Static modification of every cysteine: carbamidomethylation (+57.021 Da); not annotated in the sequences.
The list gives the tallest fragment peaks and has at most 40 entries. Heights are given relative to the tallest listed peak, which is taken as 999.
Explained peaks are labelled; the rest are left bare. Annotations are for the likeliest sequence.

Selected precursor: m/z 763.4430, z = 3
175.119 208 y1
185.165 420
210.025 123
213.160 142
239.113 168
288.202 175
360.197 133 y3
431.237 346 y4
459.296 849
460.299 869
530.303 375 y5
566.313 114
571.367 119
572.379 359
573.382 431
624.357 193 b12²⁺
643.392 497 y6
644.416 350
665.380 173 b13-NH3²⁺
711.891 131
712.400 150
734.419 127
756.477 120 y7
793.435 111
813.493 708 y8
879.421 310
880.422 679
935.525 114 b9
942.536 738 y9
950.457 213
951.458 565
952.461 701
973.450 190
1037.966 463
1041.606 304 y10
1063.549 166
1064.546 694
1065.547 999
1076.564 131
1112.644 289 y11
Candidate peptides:
- LDAHKVLSALQAVQ[+0.9840]GLLVAQGR, probability 0.99
Chemical formula: C101H174N30O30; Theoretical neutral mass: 2287.3012 Da; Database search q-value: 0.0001; Neutral mass: 2287.307 Da

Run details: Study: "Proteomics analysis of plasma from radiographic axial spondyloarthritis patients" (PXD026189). The biological material was derived from Homo sapiens. Recorded for this sample: material: depleted plasma; treatment: adalimumab; clinical group: axial spondyloarthritis, responder. The proteins had been digested by trypsin. Spectra from Q Exactive HF.